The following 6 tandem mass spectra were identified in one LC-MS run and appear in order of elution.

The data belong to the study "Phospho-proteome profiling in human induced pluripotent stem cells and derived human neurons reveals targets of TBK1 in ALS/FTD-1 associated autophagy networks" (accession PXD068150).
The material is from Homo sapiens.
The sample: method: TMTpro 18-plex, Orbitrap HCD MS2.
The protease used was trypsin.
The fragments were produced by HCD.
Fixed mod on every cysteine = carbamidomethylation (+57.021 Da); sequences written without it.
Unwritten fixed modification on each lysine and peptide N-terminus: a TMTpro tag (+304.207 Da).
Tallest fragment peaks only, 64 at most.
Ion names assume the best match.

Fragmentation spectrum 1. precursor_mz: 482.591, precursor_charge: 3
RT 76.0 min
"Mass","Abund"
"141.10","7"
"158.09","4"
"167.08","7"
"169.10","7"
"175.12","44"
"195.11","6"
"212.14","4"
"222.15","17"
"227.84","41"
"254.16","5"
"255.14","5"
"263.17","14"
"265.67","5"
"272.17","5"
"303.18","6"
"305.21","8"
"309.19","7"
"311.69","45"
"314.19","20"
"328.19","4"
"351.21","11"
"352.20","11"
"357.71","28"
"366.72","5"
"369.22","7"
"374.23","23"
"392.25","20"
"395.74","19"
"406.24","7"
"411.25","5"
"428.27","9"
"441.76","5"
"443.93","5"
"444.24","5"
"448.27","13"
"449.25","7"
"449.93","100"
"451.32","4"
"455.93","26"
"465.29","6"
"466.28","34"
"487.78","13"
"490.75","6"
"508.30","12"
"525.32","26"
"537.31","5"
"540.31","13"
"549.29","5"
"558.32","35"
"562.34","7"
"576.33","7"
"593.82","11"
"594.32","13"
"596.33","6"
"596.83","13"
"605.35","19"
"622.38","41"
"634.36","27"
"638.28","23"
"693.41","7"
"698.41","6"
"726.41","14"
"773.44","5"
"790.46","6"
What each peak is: 175.12 is y1, 428.27 is y3, 525.32 is y4, 263.17 is y4 2+, 622.38 is y5, 311.69 is y5 2+, 693.41 is y6, 790.46 is y7, 395.74 is y7 2+, 487.78 is y9 2+, 158.09 is y1-NH3, 314.19 is y2-NH3, 411.25 is y3-NH3, 508.30 is y4-NH3, 605.35 is y5-NH3, 303.18 is y5-NH3 2+, 773.44 is y7-NH3, 558.32 is b3-H3PO4, 638.28 is b3-H2O, 726.41 is b5-H3PO4, 449.93 is prec-H3PO4 3+, 141.10 is internal PA-CO, 169.10 is internal PA, 195.11 is internal PP, 254.16 is internal PR, 351.21 is internal PPR, 448.27 is internal PPPR, 305.21 is tag ion
Putative peptide: S[Phospho]PSPAPPPRR
Certainty: 85%
Next best: SPS[Phospho]PAPPPRR 15%
The doubt is over which residue is modified.
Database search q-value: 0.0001
Source protein: Serine/arginine repetitive matrix protein 1 (SRRM1, Q8IYB3)
Taxon: Homo sapiens
Measured neutral mass: 1444.751 Da

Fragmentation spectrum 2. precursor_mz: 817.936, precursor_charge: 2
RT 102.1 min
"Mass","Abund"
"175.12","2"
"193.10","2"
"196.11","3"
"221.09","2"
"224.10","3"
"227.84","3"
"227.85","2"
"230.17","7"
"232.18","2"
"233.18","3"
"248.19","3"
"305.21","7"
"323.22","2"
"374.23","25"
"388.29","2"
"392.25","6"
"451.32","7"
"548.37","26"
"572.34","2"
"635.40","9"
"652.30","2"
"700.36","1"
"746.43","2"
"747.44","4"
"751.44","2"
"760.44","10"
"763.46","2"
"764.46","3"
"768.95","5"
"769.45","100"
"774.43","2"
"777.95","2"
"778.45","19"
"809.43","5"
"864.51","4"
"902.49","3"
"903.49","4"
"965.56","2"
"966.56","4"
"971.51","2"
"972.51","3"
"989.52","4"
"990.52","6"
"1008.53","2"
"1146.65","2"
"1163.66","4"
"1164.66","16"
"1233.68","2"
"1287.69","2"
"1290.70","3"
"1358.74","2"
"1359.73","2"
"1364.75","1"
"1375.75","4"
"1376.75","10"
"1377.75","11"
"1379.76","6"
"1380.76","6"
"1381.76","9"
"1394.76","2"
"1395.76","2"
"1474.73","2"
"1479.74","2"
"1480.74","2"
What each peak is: 451.32 is y1, 548.37 is y2, 635.40 is y3, 763.46 is y4, 864.51 is y5, 965.56 is y6, 1163.66 is y8, 746.43 is y4-NH3, 572.34 is b3-H3PO4, 652.30 is b3-H2O, 774.43 is b5-H3PO4, 902.49 is b6-H3PO4, 989.52 is b7-H3PO4, 768.95 is prec-H3PO4 2+, 305.21 is tag ion
Putative peptide: S[Phospho]PTTTQSPK
Certainty: 98%
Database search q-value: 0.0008
Source protein: E3 ubiquitin-protein ligase TRIP12 (TRIP12, Q14669)
Taxon: Homo sapiens
Measured neutral mass: 1633.857 Da

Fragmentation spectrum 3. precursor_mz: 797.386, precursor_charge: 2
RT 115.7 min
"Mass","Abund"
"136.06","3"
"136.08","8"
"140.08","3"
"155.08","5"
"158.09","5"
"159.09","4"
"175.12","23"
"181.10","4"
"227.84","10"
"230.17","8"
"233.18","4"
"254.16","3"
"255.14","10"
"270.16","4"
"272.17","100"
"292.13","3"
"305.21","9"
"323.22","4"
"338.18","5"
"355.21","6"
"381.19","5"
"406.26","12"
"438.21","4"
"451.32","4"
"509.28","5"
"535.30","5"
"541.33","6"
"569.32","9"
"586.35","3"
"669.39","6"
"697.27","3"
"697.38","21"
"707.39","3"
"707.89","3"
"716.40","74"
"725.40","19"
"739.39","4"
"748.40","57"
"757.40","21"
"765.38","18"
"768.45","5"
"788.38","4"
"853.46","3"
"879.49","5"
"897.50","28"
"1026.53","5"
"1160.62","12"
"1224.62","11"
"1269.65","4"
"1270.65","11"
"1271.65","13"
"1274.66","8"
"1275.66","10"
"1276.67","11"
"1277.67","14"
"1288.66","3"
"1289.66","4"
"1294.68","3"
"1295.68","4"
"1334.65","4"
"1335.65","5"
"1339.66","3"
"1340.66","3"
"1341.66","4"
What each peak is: 175.12 is y1, 272.17 is y2, 697.27 is y5, 406.26 is b1, 569.32 is b2, 697.38 is b3, 897.50 is b5, 158.09 is y1-NH3, 254.16 is y2-H2O, 255.14 is y2-NH3, 355.21 is y3-H3PO4, 879.49 is b5-H2O, 1224.62 is b8-H3PO4, 541.33 is a2, 669.39 is a3, 748.40 is prec-H3PO4 2+, 765.38 is prec-CH4SO 2+, 788.38 is prec-H2O 2+, 292.13 is internal YQ, 136.08 is imm Y, 305.21 is tag ion
Putative peptide: TYQVTPM[Oxidation]T[Phospho]PR
Certainty: 99%
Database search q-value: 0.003
Source protein: Disks large-associated protein 5 (DLGAP5, Q15398)
Taxon: Homo sapiens
Measured neutral mass: 1592.757 Da

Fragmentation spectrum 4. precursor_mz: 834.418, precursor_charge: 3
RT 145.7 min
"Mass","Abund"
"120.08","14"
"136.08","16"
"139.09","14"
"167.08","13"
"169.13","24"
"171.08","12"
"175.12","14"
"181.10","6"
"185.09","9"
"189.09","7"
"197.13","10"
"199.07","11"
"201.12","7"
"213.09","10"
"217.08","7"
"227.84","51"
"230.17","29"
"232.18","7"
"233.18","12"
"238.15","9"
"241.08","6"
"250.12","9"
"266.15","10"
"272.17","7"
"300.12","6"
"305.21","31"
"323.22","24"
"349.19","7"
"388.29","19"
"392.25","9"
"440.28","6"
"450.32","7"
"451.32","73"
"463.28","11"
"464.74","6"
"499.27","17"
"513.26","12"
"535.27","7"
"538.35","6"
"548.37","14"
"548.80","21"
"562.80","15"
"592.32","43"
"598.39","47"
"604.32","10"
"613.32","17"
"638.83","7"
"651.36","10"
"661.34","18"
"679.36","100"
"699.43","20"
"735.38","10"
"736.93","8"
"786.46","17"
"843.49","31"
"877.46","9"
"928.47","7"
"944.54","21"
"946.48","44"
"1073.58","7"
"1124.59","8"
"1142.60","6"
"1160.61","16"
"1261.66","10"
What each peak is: 451.32 is y1, 598.39 is y2, 699.43 is y3, 786.46 is y4, 843.49 is y5, 944.54 is y6, 1073.58 is y7, 1160.61 is y8, 1261.66 is y9, 392.25 is b1, 463.28 is b2, 592.32 is b3, 679.36 is b4, 877.46 is b6, 661.34 is b4-H2O, 946.48 is b7-H3PO4, 1142.60 is b9-H3PO4, 651.36 is a4, 167.08 is internal SP-H2O, 169.13 is internal PV-CO, 171.08 is internal TS-H2O, 185.09 is internal SP, 189.09 is internal TS, 197.13 is internal PV, 199.07 is internal ES-H2O, 201.12 is internal VT, 217.08 is internal ES, 120.08 is imm F, 305.21 is tag ion
Putative peptide: SAESPTS[Phospho]PVTSETGSTFK
Certainty: 95%
Source protein: A-kinase anchor protein 12 (AKAP12, Q02952)
Taxon: Homo sapiens
Measured neutral mass: 2500.232 Da

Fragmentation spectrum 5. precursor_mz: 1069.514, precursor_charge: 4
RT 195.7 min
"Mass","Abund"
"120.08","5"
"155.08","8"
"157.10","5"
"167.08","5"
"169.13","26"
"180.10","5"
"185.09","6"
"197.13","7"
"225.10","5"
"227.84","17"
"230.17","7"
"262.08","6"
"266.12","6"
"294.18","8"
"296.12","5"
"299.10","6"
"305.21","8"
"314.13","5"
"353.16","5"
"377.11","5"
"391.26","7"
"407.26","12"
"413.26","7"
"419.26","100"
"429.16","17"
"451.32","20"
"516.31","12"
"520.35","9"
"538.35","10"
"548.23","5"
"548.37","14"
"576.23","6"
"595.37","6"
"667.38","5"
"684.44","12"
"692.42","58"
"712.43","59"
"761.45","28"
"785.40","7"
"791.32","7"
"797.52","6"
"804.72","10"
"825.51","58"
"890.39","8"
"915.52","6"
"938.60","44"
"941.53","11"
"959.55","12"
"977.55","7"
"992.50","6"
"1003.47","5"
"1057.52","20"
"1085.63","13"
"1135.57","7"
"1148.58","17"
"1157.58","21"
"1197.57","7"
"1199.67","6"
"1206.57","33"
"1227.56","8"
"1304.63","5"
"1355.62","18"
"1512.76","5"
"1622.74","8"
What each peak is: 451.32 is y1, 538.35 is y2, 595.37 is y3, 692.42 is y4, 1057.52 is y7, 992.50 is y16 2+, 1206.57 is y20 2+, 804.72 is y20 3+, 1304.63 is y22 2+, 419.26 is b1, 516.31 is b2, 712.43 is b4, 825.51 is b5, 938.60 is b6, 1085.63 is b7, 1199.67 is b8, 761.45 is y5-H3PO4, 959.55 is y7-H3PO4, 1157.58 is y20-H3PO4 2+, 1197.57 is y20-H2O 2+, 1512.76 is b11-H3PO4, 391.26 is a1, 684.44 is a4, 797.52 is a5, 155.08 is internal GP, 157.10 is internal PS-CO, 167.08 is internal PS-H2O, 169.13 is internal PV-CO, 185.09 is internal PS, 197.13 is internal PV, 225.10 is internal SH, 262.08 is internal M[Oxidation]N, 266.12 is internal HQ, 294.18 is internal PPV, 296.12 is internal PSE-H2O, 314.13 is internal PSE, 353.16 is internal SHQ, 377.11 is internal M[Oxidation]ND, 407.26 is internal PPVL, 429.16 is internal PSED, 520.35 is internal PPVLI, 576.23 is internal PSEDF, 667.38 is internal PPVLIM[Oxidation], 120.08 is imm F, 305.21 is tag ion
Putative peptide: NPPVLIM[Oxidation]NDS[Phospho]EGPVPSEDFSGAVLSHQPTS[Phospho]PGSK
Certainty: 95%
Source protein: Sal-like protein 4 (SALL4, Q9UJQ4)
Taxon: Homo sapiens
Measured neutral mass: 4274.027 Da

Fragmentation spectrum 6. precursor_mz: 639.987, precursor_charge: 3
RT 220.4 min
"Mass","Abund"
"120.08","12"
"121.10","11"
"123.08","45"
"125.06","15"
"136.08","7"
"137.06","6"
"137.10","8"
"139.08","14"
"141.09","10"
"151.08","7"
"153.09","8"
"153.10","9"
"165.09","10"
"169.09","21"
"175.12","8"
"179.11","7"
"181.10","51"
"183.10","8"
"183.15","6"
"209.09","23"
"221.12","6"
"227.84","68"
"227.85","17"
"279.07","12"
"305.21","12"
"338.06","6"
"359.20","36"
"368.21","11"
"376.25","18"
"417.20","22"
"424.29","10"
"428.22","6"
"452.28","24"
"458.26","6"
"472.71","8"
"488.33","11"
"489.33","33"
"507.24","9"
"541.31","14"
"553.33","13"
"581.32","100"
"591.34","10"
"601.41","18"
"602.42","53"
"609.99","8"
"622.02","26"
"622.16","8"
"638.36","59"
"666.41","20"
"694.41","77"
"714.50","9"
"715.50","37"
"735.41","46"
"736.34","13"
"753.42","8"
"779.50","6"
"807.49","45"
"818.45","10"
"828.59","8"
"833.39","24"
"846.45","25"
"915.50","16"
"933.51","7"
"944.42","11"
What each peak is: 175.12 is y1, 359.20 is y3, 736.34 is y6, 833.39 is y7, 417.20 is y7 2+, 452.28 is b1, 581.32 is b2, 694.41 is b3, 807.49 is b4, 428.22 is y4-H3PO4, 541.31 is y5-H3PO4, 638.36 is y6-H3PO4, 735.41 is y7-H3PO4, 368.21 is y7-H3PO4 2+, 507.24 is y9-H3PO4 2+, 424.29 is a1, 553.33 is a2, 666.41 is a3, 779.50 is a4, 279.07 is internal PT[Phospho], 120.08 is imm F, 305.21 is tag ion
Putative peptide: FELLPT[Phospho]PPLS[Phospho]PSR
Certainty: 99%
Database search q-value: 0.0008
Measured neutral mass: 1916.939 Da